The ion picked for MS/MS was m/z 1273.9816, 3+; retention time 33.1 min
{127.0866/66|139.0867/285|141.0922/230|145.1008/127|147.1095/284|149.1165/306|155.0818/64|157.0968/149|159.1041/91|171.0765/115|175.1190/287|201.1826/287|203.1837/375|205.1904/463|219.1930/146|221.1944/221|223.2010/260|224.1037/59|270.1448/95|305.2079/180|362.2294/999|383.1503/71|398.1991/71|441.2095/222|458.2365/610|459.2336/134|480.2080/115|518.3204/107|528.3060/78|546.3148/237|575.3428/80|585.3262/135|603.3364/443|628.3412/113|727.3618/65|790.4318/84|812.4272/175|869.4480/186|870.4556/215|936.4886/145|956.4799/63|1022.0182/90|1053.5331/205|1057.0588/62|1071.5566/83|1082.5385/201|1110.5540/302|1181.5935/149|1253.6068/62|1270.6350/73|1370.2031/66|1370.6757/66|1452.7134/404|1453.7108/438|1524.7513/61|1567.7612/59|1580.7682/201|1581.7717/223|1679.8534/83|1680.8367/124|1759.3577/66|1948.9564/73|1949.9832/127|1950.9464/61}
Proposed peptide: [iTRAQ8plex]-GPSGPP[Oxidation]GPDGNK[iTRAQ8plex]GEP[Oxidation]GVVGAP[Oxidation]GTAGPSGPSGLPGER
ID confidence: more likely than not, 70%
Precursor neutral mass: 3818.923 Da
Marked peaks: y4 458.2365, b4 603.3364, y16 13C 1453.7108, y16 1452.7134, y12 1110.5540, y1 175.1190, b3 546.3148, y18 13C 1581.7717, y4-NH3 441.2095, b7 870.4556, y11 1053.5331, b9 1082.5385, y18 1580.7682, y9 869.4480, y8 812.4272, y13 1181.5935, GV internal 157.0968, b14^2 936.4886, b4-H2O 585.3262, P[Oxidation]G internal 171.0765, PP[Oxidation]GPD internal 480.2080, y6 628.3412, a3 518.3204, P[Oxidation]GV internal 270.1448, a4 575.3428, b3-H2O 528.3060, y22 1948.9564, y8-NH3^2 398.1991, GP-CO internal 127.0866, GP internal 155.0818, y10 956.4799, b11 1253.6068

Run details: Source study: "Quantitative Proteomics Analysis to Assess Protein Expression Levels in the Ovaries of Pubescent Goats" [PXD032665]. The sample is from Capra hircus. Sample details: strain: Anhui white goat; material: ovary; itraq mix: prepubertal and pubertal ovaries. Proteolysis was carried out with trypsin. Data were collected on Q Exactive HF.